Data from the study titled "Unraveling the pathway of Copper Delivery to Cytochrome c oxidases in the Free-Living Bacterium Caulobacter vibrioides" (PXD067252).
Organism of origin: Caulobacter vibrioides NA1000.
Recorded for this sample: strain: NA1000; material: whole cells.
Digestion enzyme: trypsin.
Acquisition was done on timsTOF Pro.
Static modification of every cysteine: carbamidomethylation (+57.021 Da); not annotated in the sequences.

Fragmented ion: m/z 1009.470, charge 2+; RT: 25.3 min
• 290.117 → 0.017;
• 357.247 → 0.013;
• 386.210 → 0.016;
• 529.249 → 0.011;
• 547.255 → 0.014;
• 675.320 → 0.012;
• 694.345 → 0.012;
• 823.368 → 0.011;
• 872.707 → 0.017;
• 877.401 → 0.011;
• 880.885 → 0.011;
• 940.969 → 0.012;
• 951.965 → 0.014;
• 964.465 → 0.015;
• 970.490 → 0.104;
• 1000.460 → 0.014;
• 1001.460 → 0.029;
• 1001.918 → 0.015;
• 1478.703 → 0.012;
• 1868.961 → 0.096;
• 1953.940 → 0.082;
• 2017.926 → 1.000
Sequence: AAM[Oxidation]KEQFGYTNEM[Oxidation]QIPK
Estimated confidence: 0.90
Modifications: oxidation on M3 and oxidation on M13; Chemical formula: C87H136N22O29S2; Monoisotopic mass: 2016.9285 Da; Intensity explained: 70%; Precursor neutral mass: 2016.925 Da; Order not shown by the fragments: A1-M3, K4-E5, F7-Q14, I15-K17
Fragment ions:
  290.12 b3
  357.25 y3
  529.25 b5-H2O
  547.26 b5
  675.32 b6
  1000.46 prec-H2O++
  2017.93 prec